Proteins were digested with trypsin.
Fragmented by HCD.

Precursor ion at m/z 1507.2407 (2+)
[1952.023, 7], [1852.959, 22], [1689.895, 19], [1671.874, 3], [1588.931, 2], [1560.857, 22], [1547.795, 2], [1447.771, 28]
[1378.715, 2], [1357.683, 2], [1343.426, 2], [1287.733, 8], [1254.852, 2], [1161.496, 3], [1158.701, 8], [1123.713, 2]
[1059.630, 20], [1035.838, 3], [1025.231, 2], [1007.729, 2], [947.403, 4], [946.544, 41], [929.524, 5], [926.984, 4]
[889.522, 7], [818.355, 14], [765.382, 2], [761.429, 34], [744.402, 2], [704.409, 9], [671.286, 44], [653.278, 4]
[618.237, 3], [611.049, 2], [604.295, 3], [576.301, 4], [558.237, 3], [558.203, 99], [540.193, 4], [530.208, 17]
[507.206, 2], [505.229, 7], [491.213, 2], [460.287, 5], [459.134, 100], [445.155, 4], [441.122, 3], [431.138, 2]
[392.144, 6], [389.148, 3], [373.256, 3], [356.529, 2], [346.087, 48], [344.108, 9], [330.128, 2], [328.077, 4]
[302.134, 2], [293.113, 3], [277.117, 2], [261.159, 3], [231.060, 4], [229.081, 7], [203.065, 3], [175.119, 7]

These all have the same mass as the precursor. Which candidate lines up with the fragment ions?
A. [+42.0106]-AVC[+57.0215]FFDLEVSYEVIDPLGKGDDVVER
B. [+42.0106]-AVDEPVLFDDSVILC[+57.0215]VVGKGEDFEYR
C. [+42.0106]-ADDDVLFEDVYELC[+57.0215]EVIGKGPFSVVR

C

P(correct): 99%
Matched peaks: 459.134 = b4; 558.203 = b5; 346.087 = internal-DDD; 671.286 = b6; 946.544 = y9; 761.429 = y7; 1447.771 = y13; 1852.959 = y16; 1560.857 = y14; 1059.630 = y10; 1689.895 = y15; 530.208 = a5; 818.355 = b7; 344.108 = b3; 704.409 = y6; 1287.733 = y12; 1158.701 = y11; 1952.023 = y17; 175.119 = y1; 889.522 = y8; 505.229 = internal-LFED; 229.081 = b2; 392.144 = internal-FED; 460.287 = y4; 929.524 = y9-NH3; 231.060 = internal-DD; 926.984 = y16^2+; 540.193 = b5-H2O; 653.278 = b6-H2O; 947.403 = b8; 445.155 = internal-DDDV; 441.122 = b4-H2O; 203.065 = internal-DD-CO; 389.148 = internal-C[+57.0215]EV; 1671.874 = y15-H2O; 261.159 = internal-LF; 293.113 = internal-YE; 373.256 = y3; 1161.496 = b10; 491.213 = internal-FEDV; 277.117 = internal-FE; 330.128 = internal-DDV; 744.402 = y7-NH3; 431.138 = a4; 507.206 = internal-EDVY